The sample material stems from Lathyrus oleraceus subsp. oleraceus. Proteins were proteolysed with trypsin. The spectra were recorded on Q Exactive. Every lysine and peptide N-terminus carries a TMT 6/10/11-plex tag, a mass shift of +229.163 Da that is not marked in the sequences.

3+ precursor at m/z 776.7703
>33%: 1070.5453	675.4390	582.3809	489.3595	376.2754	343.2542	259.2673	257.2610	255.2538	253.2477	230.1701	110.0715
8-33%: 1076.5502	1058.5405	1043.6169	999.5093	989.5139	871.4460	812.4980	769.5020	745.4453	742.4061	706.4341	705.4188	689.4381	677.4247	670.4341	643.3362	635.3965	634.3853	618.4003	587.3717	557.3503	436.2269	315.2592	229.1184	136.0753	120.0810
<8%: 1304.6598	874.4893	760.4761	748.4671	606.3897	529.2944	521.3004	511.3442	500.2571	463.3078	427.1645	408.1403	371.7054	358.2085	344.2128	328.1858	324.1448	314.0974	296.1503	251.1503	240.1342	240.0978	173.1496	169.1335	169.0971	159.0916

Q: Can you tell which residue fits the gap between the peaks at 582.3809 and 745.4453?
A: A residue mass of 163.0633, that of tyrosine (Y), matches the observed gap of 163.0644.

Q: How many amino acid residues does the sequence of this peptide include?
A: Number of residues: 16.

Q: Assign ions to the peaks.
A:
y_1 +K	376.2754
y_2 +I	489.3595
y_3 +W	675.4390
y_4 +H	812.4980
b_1 +L	343.2542
b_3 +PA	511.3442
b_4 +A	582.3809
b_5 +Y	745.4453
b_6 +E	874.4893
b_7 +D	989.5139
b_8 +S	1076.5502
b_10 +VE	1304.6598
b_8-H2O	1058.5405
a_1	315.2592
int. PAA	240.1342
int. VEV	328.1858
int. YED	408.1403
Imm-H	110.0715
Imm-Y	136.0753
Imm-W	159.0916
whole tag	230.1701

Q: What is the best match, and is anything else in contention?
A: LPAAYEDSVEVLHWIK, probability 99%

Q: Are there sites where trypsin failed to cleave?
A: Zero missed sites.

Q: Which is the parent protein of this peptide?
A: Alpha/beta hydrolase fold-3 domain-containing protein (KIW84_065485, A0A9D4WGW5, Pisum sativum), residues 142 to 157.

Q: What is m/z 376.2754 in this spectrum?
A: At m/z 376.2754: y_1, corresponding to the last residue (K), charge 1+.

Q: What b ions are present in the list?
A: b1, b3, b4, b5, b6, b7, b8 and b10.